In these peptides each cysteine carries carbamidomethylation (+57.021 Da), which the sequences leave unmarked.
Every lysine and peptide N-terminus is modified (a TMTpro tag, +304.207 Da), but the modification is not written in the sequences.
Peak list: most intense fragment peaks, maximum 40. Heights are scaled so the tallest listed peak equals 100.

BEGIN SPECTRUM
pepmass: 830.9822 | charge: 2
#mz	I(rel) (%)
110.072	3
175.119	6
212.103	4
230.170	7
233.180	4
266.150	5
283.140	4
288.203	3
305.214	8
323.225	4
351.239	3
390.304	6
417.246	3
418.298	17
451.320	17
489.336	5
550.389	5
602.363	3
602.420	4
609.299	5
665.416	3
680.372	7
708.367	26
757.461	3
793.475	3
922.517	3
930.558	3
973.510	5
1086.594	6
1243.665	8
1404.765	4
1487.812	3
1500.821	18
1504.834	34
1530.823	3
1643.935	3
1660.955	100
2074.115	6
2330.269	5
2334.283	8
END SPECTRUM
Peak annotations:
175.119 → y1
305.214 → cleaved tag
390.304 → a1
418.298 → b1
489.336 → b2
602.363 → y5
602.420 → b3
930.558 → b6
1243.665 → y11
1660.955 → parent
Rank 1: LALAQEELISNR (confidence 90%)
Calculated monoisotopic mass: 1659.9480 Da | Explained intensity: 44% | Bond coverage: 6 of 11 | From protein: Early endosome antigen 1 (EEA1, A0A9F5MV58) | Location: 1119-1130 | Protein's organism: Python bivittatus

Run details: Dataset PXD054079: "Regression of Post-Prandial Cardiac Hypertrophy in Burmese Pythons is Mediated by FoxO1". organism=Python bivittatus. Enzyme: trypsin. Spectra from Q Exactive HF-X. Charge deconvolution was applied to those fragments whose charge was readable.